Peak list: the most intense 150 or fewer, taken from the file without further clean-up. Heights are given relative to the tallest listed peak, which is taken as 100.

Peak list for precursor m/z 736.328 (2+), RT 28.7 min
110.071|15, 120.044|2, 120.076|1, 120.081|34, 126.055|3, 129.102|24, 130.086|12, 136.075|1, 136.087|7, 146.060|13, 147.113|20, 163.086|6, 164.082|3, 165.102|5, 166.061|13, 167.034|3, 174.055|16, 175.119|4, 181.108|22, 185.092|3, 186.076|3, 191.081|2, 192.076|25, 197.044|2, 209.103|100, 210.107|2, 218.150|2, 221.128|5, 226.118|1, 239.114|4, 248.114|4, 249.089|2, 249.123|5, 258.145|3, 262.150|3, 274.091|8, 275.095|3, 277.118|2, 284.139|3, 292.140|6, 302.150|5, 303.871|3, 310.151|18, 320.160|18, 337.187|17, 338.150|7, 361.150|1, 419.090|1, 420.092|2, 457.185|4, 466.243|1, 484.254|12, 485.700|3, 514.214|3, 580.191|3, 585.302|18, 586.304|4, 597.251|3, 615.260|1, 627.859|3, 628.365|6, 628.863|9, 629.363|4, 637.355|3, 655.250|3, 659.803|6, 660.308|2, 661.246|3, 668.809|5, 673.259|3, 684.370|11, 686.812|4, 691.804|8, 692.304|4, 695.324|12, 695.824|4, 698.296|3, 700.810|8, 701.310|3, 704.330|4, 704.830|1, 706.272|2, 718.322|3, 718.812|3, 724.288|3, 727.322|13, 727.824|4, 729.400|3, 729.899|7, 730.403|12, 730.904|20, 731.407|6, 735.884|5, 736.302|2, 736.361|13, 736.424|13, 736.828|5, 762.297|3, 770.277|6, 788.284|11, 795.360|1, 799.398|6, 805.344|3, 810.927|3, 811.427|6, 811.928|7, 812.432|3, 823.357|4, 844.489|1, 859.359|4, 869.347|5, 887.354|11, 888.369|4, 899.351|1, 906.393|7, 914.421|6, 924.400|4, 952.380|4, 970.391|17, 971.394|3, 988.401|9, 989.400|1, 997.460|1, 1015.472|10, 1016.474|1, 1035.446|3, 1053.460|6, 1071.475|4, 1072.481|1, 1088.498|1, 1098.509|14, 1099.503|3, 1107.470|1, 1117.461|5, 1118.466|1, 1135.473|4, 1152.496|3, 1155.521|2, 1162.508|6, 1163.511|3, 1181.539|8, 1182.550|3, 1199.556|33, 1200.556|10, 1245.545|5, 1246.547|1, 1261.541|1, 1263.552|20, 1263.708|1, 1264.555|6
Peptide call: AHTM[+15.9949]TDDVTFW[+3.9949]K, 90%
Modified residues: oxidation on M4 and oxidation to kynurenine on W11; Chemical formula: C64H94N16O22S; Monoisotopic mass: 1470.6449 Da; Bonds covered: 11 of 11; Protein's organism: Homo sapiens; Residues whose order the peaks leave open: none
Marked peaks: 110.071 is immonium H; 120.081 is immonium F; 129.102 is y1-H2O; 130.086 is y1-NH3; 147.113 is y1; 181.108 is a2; 209.103 is b2; 210.107 is b2 13C; 221.128 is internal TF-CO; 239.114 is internal HT; 249.089 is internal TM[+15.9949]; 249.123 is internal TF; 292.140 is b3-H2O; 310.151 is b3; 320.160 is y2-NH3; 337.187 is y2; 338.150 is internal FW[+3.9949]; 457.185 is b4; 466.243 is y3-H2O; 484.254 is y3; 485.700 is b9-H2O++; 585.302 is y4; 586.304 is y4 13C; 655.250 is b6-H2O; 668.809 is y11-CH4SO++; 673.259 is b6; 684.370 is y5; 691.804 is y11-H2O++; 692.304 is y11-H2O++ 13C; 700.810 is y11++; 701.310 is y11++ 13C; 704.330 is precursor-CH4SO++; 704.830 is precursor-CH4SO++ 13C; 724.288 is b7-CH4SO; 727.322 is precursor-H2O++; 727.824 is precursor-H2O++ 13C; 770.277 is b7-H2O; 788.284 is b7; 799.398 is y6; 823.357 is b8-CH4SO; 859.359 is a8; 869.347 is b8-H2O; 887.354 is b8; 914.421 is y7; 924.400 is b9-CH4SO; 970.391 is b9-H2O; 971.394 is b9-H2O 13C; 988.401 is b9; 989.400 is b9 13C; 997.460 is y8-H2O; 1015.472 is y8; 1016.474 is y8 13C; 1071.475 is b10-CH4SO; 1072.481 is b10-CH4SO 13C; 1098.509 is y9-CH4SO; 1099.503 is y9-CH4SO 13C; 1107.470 is a10; 1117.461 is b10-H2O; 1118.466 is b10-H2O 13C; 1135.473 is b10; 1162.508 is y9; 1163.511 is y9 13C; 1199.556 is y10-CH4SO; 1200.556 is y10-CH4SO 13C; 1245.545 is y10-H2O; 1246.547 is y10-H2O 13C; 1261.541 is b11-CH4SO; 1263.552 is y10; 1264.555 is y10 13C

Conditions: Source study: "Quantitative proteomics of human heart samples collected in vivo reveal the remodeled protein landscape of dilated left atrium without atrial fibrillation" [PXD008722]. Origin (species): Homo sapiens. Conditions of this sample: material: right atrium biopsy; clinical group: mitral valve regurgitation; fraction: 1. The enzyme used for digestion was trypsin. Spectra were recorded on Q Exactive using HCD fragmentation.